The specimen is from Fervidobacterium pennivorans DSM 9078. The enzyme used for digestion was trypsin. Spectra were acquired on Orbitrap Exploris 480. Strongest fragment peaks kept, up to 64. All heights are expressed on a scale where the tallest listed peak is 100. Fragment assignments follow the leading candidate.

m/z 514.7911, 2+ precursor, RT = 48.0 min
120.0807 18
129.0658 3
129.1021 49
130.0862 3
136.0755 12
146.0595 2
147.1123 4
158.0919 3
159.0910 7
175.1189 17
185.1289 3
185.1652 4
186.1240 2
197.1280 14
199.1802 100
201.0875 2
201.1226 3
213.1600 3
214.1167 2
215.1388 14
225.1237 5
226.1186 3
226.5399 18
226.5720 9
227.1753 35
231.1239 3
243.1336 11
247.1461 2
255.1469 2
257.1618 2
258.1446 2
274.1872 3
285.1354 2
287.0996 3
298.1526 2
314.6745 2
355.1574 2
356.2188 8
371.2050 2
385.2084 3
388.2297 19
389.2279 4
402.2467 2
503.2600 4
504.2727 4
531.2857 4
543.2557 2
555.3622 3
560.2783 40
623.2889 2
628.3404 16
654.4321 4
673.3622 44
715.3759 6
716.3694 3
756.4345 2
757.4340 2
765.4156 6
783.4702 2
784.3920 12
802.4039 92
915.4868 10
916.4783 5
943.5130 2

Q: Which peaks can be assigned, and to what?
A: 175.1189 = y1 +R | 274.1872 = y2 +V | 388.2297 = y3 +N | 503.2600 = y4 +D | 560.2783 = y5 +G | 673.3622 = y6 +I | 802.4039 = y7 +E | 915.4868 = y8 +I | 227.1753 = b2 +LI | 356.2188 = b3 +E | 158.0919 = y1-NH3 | 257.1618 = y2-NH3 | 371.2050 = y3-NH3 | 543.2557 = y5-NH3 | 784.3920 = y7-H2O | 199.1802 = a2 | 186.1240 = int(NV-CO) | 214.1167 = int(NV) | 215.1388 = int(IE-CO) | 225.1237 = int(IE-H2O) | 243.1336 = int(IE) | 287.0996 = int(GDN)

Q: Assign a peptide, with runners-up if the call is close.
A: LIEIGDNVR
Estimated probability: 99%